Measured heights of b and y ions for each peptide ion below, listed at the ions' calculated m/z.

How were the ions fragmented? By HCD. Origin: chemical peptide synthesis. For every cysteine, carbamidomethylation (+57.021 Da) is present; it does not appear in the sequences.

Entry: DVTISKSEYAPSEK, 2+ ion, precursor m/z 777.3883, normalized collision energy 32
147.113	180	y1
215.103	440	b2
276.155	150	y2
316.150	709	b3
363.187	130	y3
429.234	70	b4
460.240	999	y4
516.266	90	b5
519.759	50	y9^2
531.277	270	y5
563.275	240	y10^2
619.817	170	y11^2
670.341	460	y12^2
694.341	170	y6
719.875	120	y13^2
731.393	60	b7
823.383	150	y7
860.436	60	b8
910.415	619	y8
1023.499	40	b9
1038.510	300	y9
1094.536	90	b10
1125.542	809	y10
1238.626	190	y11
1339.674	160	y12
1407.664	30	b13

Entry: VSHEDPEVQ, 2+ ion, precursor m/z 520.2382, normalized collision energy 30
147.076	999	y1
246.145	140	y2
324.167	30	b3
397.669	50	b7^2
447.204	20	b8^2
453.209	70	b4
472.240	10	y4
568.236	240	b5
665.289	10	b6
794.332	410	b7
893.400	240	b8

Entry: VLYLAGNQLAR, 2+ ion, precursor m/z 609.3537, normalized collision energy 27
175.119	40	y1
213.160	400	b2
246.156	50	y2
359.240	40	y3
365.204	20	y7^2
376.223	380	b3
421.746	40	y8^2
487.299	30	y4
489.307	60	b4
503.277	200	y9^2
559.819	30	y10^2
560.344	50	b5
601.342	70	y5
658.363	679	y6
729.400	999	y7
842.484	490	y8
1005.548	559	y9
1118.632	30	y10

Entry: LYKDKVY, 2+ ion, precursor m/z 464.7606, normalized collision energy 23
182.081	410	y1
277.155	220	b2
281.150	60	y2
326.687	130	y5^2
374.224	220	b6^2
408.219	360	y6^2
409.245	30	y3
520.277	40	b4
524.271	160	y4
648.372	120	b5
652.366	999	y5
747.440	400	b6
815.430	270	y6

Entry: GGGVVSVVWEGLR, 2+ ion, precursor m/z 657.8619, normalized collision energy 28
172.072	100	b3
175.119	70	y1
271.140	999	b4
288.203	30	y2
345.224	210	y3
370.208	340	b5
457.241	120	b6
474.267	160	y4
522.795	30	y9^2
556.309	80	b7
655.377	40	b8
660.346	470	y5
759.415	679	y6
858.483	290	y7
945.515	959	y8
1044.584	559	y9

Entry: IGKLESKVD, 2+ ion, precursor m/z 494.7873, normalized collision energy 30
134.045	185	y1
171.113	92	b2
233.113	389	y2
299.208	240	b3
361.208	55	y3
378.734	259	b7^2
409.735	777	y7^2
412.292	351	b4
428.269	629	b8^2
438.245	999	y8^2
448.240	278	y4
541.334	148	b5
577.283	389	y5
628.366	111	b6
690.367	574	y6
756.461	370	b7
818.462	130	y7
875.483	333	y8